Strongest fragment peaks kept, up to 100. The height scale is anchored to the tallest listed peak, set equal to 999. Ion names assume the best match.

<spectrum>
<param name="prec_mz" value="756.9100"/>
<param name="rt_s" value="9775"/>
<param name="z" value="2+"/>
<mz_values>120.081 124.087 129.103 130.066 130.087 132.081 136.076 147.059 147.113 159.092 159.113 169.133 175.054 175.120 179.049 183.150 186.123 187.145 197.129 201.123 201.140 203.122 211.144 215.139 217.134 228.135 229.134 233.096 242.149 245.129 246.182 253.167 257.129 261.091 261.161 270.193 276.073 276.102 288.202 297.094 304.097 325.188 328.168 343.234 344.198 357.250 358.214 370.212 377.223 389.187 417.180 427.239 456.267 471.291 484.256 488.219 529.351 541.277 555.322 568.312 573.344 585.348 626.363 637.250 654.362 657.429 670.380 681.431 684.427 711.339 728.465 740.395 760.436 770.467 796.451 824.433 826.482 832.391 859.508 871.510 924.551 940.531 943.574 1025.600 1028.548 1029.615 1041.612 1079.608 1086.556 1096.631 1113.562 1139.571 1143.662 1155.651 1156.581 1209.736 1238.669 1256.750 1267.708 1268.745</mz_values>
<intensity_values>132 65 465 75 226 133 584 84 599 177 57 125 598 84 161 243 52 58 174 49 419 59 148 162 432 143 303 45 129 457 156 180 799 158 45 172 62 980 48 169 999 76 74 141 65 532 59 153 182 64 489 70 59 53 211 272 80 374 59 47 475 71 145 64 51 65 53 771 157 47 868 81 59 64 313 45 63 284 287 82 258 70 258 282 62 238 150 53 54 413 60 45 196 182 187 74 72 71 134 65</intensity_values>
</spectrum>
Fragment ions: 147.113: y1, 357.250: y3, 471.291: y4, 681.431: y6, 796.451: y7, 924.551: y8, 1025.600: y9, 1096.631: y10, 1209.736: y11, 175.054: b1, 304.097: b2, 417.180: b3, 488.219: b4, 832.391: b7, 1156.581: b10, 129.103: y1-H2O, 130.087: y1-NH3, 1079.608: y10-NH3, 147.059: a1, 276.102: a2, 389.187: a3, 325.188: int. PLN
Proposed peptide: (carb)-MEIATKDPLNPIK
Reliability: 99%

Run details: Origin (species): Homo sapiens. Recorded for this sample: strain: HEK293T; material: cells; method: Q Exactive, data-dependent MS/MS. Digestion of the proteins employed trypsin. Fragmentation technique: HCD.